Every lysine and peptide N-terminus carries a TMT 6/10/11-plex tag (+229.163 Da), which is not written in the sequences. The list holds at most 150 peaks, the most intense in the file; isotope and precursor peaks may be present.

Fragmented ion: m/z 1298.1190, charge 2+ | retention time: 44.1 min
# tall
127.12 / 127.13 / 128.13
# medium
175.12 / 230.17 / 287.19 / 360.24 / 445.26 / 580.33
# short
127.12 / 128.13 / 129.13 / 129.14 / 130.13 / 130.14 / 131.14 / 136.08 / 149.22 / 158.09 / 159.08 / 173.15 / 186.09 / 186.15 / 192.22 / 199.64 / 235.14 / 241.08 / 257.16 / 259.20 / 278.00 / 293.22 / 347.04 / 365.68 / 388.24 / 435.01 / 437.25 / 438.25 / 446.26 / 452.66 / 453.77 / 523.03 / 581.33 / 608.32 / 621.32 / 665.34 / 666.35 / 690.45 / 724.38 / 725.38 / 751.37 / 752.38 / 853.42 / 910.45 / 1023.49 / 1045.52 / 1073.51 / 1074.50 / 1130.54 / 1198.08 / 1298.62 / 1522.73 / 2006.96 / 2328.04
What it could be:
1. GTGYGSTGYGASGGGIGNTGQEYVR: high, 99%
Modifications: only the fixed ones | Monoisotopic mass: 2594.2200 Da | Explained intensity: 88% | Backbone bonds with an ion: 14 of 24 | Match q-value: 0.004
Annotated peaks:
175.12 → y1
437.25 → y3
751.37 → y6
1023.49 → y9
1522.73 → y16
287.19 → b1
388.24 → b2
445.26 → b3
608.32 → b4
665.34 → b5
752.38 → b6
853.42 → b7
910.45 → b8
1073.51 → b9
1130.54 → b10
158.09 → y1-17
257.16 → y2-17
259.20 → a1
360.24 → a2
580.33 → a4
724.38 → a6
1045.52 → a9
159.08 → int(TG)
186.09 → int(GQ)
136.08 → Y immonium
230.17 → whole tag
127.12 → tag reporter
127.12 → tag reporter
127.13 → tag reporter
128.13 → tag reporter
128.13 → tag reporter
129.13 → tag reporter
129.14 → tag reporter
130.13 → tag reporter
130.14 → tag reporter
131.14 → tag reporter
438.25 → y3+i
446.26 → b3+i
581.33 → a4+i
666.35 → b5+i
725.38 → a6+i
1074.50 → b9+i

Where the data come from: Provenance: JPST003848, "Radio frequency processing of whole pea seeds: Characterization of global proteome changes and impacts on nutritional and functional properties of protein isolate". The sample under study is from Lathyrus oleraceus subsp. oleraceus. Digest: trypsin. Mass spectrometer: Q Exactive. Fragmentation method: HCD.